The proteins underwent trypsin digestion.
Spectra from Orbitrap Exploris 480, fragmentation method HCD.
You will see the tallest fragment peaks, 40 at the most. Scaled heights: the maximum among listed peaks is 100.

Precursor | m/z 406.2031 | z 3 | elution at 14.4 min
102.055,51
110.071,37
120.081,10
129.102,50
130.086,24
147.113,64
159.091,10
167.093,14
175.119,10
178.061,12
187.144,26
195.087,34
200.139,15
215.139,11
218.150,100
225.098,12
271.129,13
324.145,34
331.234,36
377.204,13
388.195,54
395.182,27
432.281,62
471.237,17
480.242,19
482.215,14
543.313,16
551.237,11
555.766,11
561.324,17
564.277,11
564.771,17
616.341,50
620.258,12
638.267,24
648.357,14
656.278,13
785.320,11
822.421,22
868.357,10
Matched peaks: Imm-E at 102.055, Imm-H at 110.071, y1-H2O at 129.102, y1-NH3 at 130.086, y1 at 147.113, Imm-W at 159.091, TI-CO internal at 187.144, y2-H2O at 200.139, TI internal at 215.139, y2 at 218.150, HS internal at 225.098, WH internal at 324.145, y3 at 331.234, b3 at 395.182, y4 at 432.281, y9-H2O²⁺ at 471.237, y9²⁺ at 480.242, b4 at 482.215, y5-H2O at 543.313, b5-H2O at 551.237, y5 at 561.324, y10-H2O²⁺ at 564.277, y10-NH3²⁺ at 564.771, b6-H2O at 638.267, y6 at 648.357, b6 at 656.278, b7 at 785.320, y8 at 822.421, b8-H2O at 868.357
Proposed peptides: {"AWHSSSETIAK": 0.99}
PTMs: none; Formula: C53H81N15O18; Monoisotopic mass: 1215.5884 Da; Precursor error: -0.8 ppm; Bonds covered: 9 of 10; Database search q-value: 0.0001; Order not shown by the fragments: A1-W2